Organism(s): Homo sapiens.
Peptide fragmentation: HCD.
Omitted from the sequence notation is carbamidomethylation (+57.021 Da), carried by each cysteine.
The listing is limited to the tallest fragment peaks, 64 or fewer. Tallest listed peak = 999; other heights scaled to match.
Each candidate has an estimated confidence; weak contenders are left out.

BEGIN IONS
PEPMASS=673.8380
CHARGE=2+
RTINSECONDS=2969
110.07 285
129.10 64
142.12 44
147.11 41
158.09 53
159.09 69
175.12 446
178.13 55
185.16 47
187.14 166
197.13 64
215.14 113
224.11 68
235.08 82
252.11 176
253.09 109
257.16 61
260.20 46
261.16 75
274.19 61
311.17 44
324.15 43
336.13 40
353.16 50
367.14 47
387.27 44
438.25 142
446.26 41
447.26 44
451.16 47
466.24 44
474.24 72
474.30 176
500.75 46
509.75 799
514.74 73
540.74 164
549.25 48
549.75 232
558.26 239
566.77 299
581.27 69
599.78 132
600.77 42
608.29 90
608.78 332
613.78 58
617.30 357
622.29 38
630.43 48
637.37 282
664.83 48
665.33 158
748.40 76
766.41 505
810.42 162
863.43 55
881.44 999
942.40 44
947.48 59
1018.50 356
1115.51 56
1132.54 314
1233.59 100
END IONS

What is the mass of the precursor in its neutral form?
Mass (neutral) 1345.661 Da, computed as (m/z − 1.00728) × 2.

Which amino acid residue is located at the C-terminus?
R = arginine.

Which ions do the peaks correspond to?
175.12,y1
274.19,y2
387.27,y3
474.30,y4
637.37,y5
766.41,y6
881.44,y7
1018.50,y8
509.75,y8^2+
1132.54,y9
566.77,y9^2+
1233.59,y10
617.30,y10^2+
215.14,b2
466.24,b4
581.27,b5
158.09,y1-17
257.16,y2-17
748.40,y6-18
863.43,y7-18
500.75,y8-18^2+
1115.51,y9-17
558.26,y9-17^2+
608.29,y10-18^2+
608.78,y10-17^2+
197.13,b2-18
311.17,b3-18
942.40,b8-18
187.14,a2
438.25,a4
664.83,parent-18^2+
665.33,parent-17^2+
224.11,internal NH-28
252.11,internal NH
253.09,internal HD
353.16,internal TNH
367.14,internal NHD
110.07,Imm-H

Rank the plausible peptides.
ITNHDEYSLVR (confidence 99%)

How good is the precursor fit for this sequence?
The m/z calculates to 673.8386, so the error is -0.9 ppm.

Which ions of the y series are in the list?
y1, y2, y3, y4, y5, y6, y7, y8, y9 and y10.